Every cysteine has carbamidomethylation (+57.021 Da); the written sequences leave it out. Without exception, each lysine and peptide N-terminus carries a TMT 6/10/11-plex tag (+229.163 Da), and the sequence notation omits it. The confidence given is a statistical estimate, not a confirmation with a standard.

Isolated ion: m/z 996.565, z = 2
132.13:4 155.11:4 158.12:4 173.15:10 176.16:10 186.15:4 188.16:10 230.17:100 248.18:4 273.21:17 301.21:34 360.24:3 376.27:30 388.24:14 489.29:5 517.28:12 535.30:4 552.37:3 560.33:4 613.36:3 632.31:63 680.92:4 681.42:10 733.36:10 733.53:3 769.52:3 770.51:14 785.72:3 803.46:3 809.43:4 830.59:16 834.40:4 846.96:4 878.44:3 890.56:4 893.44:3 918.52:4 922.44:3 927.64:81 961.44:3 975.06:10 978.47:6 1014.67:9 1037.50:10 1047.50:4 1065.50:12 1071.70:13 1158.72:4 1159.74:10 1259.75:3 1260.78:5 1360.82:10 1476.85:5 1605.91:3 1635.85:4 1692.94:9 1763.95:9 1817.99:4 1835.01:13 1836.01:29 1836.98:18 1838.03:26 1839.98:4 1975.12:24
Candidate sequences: {"ASEDTTSGSPPKK": 0.99}
Molecular formula: C77[13C]12H149N18[15N]3O29 | Bond coverage: 12 of 12 | Source protein: Apoptosis inhibitor 5 (API5, Q9BZZ5) | Position in protein: 456-468 | Species: Homo sapiens | Observed mass: 1991.115 Da | Order not fixed by the main ion series: none
Identified fragments: 376.27 y1+, 733.53 y2+, 830.59 y3+, 927.64 y4+, 1014.67 y5+, 1071.70 y6+, 1158.72 y7+, 1360.82 y9+, 680.92 y9++, 301.21 b1+, 388.24 b2+, 517.28 b3+, 632.31 b4+, 733.36 b5+, 834.40 b6+, 978.47 b8+, 1065.50 b9+, 273.21 a1+, 360.24 a2+, 489.29 a3+, 1037.50 a9+, 552.37 internal-PPK, 230.17 tag ion

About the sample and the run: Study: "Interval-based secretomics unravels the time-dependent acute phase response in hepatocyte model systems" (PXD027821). organism=Homo sapiens. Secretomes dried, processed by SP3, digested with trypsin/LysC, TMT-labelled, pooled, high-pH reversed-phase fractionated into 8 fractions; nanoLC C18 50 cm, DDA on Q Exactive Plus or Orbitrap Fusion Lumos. Experimental condition: material: secretome (cell culture supernatant). The proteins had been digested by trypsin.